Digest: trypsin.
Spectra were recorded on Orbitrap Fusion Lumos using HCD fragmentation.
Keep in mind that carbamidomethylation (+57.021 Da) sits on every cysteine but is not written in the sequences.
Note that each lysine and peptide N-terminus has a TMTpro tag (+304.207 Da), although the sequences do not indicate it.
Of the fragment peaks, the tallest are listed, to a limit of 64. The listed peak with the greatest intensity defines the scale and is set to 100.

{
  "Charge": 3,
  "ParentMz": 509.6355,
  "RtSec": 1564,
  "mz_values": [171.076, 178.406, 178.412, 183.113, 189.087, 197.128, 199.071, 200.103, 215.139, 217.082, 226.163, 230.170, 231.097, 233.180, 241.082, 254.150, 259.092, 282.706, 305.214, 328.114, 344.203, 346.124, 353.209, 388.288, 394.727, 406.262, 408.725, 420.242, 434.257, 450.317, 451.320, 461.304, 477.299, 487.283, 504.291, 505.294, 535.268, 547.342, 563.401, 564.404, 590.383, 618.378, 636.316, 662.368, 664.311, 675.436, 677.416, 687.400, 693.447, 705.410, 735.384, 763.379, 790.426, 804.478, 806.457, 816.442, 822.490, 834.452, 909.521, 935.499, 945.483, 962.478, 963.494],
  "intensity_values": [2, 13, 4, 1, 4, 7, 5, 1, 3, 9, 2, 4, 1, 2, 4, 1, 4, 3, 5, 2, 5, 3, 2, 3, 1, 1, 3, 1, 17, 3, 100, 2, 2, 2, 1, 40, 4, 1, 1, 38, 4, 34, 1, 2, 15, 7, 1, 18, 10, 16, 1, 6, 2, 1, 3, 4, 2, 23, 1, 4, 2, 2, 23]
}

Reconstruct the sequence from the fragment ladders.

From precursor m/z 509.6355 and charge 3+, the neutral mass comes to 1525.885 Da.

y series from the C-terminal end, starting value H2O + H+ (19.018):
y1 451.320: +432.302 = K(+304.21)
y2 564.404: +113.084 = L/I
y3 693.447: +129.043 = E
y4 822.490: +129.043 = E
y5 909.521: +87.031 = S
The last y ion falls 617.37 short of MH+, which corresponds to an unresolved gap

b ladder from the N-terminus, baseline proton = 1.007:
b1 434.257: +433.250 = E with the terminal +304.21
b2 505.294: +71.037 = A
b3 618.378: +113.084 = L/I
b4 705.410: +87.032 = S
b5 834.452: +129.042 = E
b6 963.494: +129.042 = E
From the last b ion up to MH+ less water: 545.39 = maybe K(+304.21) + L/I; order not shown

The assignment is EALSEEIK, and calculation gives its mass as 1525.885 Da. The mass differences alone cannot distinguish L from I.

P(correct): 99%
Peak labels:
451.32,y1
505.29,b2
564.40,y2
618.38,b3
963.49,b6
834.45,b5
687.40,b4-H2O
434.26,b1
705.41,b4
693.45,y3
217.08,int SE
675.44,y3-H2O
199.07,int SE-H2O
305.21,tag ion
189.09,int SE-CO
816.44,b5-H2O
935.50,a6
259.09,int EE
590.38,a3
241.08,int EE-H2O
346.12,int SEE
806.46,a5
282.71,y2^2
477.30,a2
328.11,int SEE-H2O
822.49,y4
487.28,b2-H2O
226.16,y1^2
945.48,b6-H2O
804.48,y4-H2O
677.42,a4
231.10,int EE-CO
909.52,y5
406.26,a1